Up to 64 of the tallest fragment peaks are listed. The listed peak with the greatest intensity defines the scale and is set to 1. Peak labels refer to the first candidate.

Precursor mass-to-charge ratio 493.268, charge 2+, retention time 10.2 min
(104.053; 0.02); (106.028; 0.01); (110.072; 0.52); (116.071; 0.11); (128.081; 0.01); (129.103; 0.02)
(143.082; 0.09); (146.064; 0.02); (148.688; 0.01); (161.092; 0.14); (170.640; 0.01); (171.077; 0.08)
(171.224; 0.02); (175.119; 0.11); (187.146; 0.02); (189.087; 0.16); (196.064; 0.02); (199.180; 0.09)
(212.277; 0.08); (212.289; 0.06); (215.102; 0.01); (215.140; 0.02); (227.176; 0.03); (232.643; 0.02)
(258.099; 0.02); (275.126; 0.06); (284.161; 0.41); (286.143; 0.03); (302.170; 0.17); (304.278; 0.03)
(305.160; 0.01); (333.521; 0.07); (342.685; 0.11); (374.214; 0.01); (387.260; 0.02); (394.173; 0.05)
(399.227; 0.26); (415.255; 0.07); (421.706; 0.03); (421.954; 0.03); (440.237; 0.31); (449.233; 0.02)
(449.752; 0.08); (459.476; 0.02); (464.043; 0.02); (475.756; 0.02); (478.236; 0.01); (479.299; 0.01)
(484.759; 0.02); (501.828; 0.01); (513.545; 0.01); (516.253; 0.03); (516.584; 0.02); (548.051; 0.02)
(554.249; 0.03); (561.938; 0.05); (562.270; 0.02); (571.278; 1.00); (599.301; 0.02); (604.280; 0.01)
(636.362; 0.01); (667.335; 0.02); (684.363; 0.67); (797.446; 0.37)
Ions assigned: 175.119 -> y1, 440.237 -> y3, 571.278 -> y4, 286.143 -> y4^2, 684.363 -> y5, 342.685 -> y5^2, 797.446 -> y6, 399.227 -> y6^2, 449.752 -> y7^2, 189.087 -> b2, 302.170 -> b3, 415.255 -> b4, 554.249 -> y4-NH3, 667.335 -> y5-NH3, 171.077 -> b2-H2O, 284.161 -> b3-H2O, 161.092 -> a2, 387.260 -> a4, 187.146 -> internal-TL-CO, 199.180 -> internal-LI-CO, 215.140 -> internal-TL, 227.176 -> internal-LI, 104.053 -> imm M, 110.072 -> imm H
Leading candidate: STLIMHQR
Estimated confidence: 99%
Mods: none | Formula: C41H72N14O12S | Calculated mass: 984.5175 Da | Share of listed intensity explained: 81% | Neutral mass: 984.521 Da | Residues whose order the peaks leave open: H6-Q7

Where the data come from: Sample source (organism): Homo sapiens. Sample conditions: strain: U2OS; material: cells; method: Q Exactive HF; fraction: F5. Digested with trypsin. Precursors were fragmented using HCD.